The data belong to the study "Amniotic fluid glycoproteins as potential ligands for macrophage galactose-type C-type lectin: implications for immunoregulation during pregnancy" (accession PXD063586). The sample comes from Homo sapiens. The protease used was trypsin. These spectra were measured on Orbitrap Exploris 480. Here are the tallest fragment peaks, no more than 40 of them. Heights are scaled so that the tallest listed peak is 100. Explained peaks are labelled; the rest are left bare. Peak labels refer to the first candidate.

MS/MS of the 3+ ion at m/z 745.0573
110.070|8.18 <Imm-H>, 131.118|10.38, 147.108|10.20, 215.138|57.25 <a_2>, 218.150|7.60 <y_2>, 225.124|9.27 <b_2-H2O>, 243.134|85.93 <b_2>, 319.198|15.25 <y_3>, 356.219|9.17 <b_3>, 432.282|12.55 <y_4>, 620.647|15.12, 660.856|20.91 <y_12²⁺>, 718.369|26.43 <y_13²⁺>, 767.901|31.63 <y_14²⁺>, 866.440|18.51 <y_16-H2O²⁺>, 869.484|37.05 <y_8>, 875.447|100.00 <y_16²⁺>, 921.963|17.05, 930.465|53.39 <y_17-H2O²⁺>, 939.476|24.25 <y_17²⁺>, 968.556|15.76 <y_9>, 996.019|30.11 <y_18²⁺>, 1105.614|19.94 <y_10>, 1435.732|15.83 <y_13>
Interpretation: LEIQSQVDSQHVGH[Carbamidomethyl]SVLTAK (70%); other (30%)